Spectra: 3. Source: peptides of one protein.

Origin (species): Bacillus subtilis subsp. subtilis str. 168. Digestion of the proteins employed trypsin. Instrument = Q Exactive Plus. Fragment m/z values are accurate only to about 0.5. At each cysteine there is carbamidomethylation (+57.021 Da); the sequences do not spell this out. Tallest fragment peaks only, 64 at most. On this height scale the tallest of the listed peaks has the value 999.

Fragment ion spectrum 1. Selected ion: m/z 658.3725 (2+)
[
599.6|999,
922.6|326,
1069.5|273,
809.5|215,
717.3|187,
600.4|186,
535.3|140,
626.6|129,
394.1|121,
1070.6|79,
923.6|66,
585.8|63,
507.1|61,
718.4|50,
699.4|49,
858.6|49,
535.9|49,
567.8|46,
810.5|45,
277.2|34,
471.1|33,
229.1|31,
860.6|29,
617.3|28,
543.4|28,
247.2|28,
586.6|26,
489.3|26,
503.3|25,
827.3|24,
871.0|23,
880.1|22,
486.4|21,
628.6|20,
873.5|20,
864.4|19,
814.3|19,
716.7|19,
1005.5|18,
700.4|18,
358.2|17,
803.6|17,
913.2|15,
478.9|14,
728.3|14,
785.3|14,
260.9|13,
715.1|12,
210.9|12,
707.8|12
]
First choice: KPM[Oxidation]IIPIIM[Oxidation]EV (99%)
Fragment annotation:
- 247.2: y2+
- 394.1: y3+
- 507.1: y4+
- 717.3: y6+
- 486.4: b4+
- 809.5: b7+
- 922.6: b8+
- 1069.5: b9+
- 535.3: b9++
- 229.1: y2-H2O+
- 489.3: y4-H2O+
- 699.4: y6-H2O+
- 599.6: b5+ or b10++
- 700.4: y6-H2O+ 13C
- 718.4: y6+ 13C
- 810.5: b7+ 13C
- 923.6: b8+ 13C
- 1070.6: b9+ 13C

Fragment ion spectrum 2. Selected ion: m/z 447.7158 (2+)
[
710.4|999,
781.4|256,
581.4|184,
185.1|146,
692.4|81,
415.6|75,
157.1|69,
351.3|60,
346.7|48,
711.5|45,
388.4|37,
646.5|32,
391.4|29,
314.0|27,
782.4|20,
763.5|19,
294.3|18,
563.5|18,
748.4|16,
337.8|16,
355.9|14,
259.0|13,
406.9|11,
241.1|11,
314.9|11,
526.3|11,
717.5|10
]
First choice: IAEETGM[Oxidation]K (99%)
Fragment annotation:
- 294.3: y2+
- 351.3: y3+
- 581.4: y5+
- 710.4: y6+
- 781.4: y7+
- 391.4: y7++
- 185.1: b2+
- 692.4: y6-H2O+
- 346.7: y6-H2O++
- 157.1: a2+
- 711.5: y6+ 13C
- 782.4: y7+ 13C

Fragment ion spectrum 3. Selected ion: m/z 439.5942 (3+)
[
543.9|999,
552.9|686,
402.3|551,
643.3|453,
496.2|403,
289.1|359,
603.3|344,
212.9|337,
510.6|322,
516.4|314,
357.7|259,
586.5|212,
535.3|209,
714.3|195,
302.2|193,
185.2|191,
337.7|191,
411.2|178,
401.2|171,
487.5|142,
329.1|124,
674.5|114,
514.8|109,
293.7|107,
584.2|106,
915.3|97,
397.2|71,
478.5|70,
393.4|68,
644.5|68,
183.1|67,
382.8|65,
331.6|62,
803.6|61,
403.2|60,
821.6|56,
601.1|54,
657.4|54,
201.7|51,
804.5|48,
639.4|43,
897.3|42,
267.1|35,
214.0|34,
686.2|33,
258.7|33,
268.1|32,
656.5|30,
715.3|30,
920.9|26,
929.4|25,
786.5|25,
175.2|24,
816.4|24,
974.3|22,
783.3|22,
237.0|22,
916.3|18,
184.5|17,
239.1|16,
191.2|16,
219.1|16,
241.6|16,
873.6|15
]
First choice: VIIAVFASNINR (99%)
Fragment annotation:
- 175.2: y1+
- 289.1: y2+
- 402.3: y3+
- 201.7: y3++
- 516.4: y4+
- 258.7: y4++
- 603.3: y5+
- 302.2: y5++
- 674.5: y6+
- 337.7: y6++
- 821.6: y7+
- 411.2: y7++
- 552.9: y10++
- 212.9: b2+
- 397.2: b4+
- 643.3: b6+
- 714.3: b7+
- 357.7: b7++
- 401.2: b8++
- 915.3: b9+
- 514.8: b10++
- 487.5: y9-H2O++
- 543.9: y10-H2O++
- 185.2: a2+
- 329.1: y6-NH3++ or y6-H2O++
- 496.2: y9++ or b5+
- 403.2: y3+ 13C
- 644.5: b6+ 13C
- 715.3: b7+ 13C
- 916.3: b9+ 13C

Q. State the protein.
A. Ribonuclease J2 (rnjB, O31760).

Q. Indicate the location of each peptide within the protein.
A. VIIAVFASNINR (227-238), IAEETGMK (402-409), KPMIIPIIMEV (545-555).

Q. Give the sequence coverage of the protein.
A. In residues: 31 of 555, or 6%.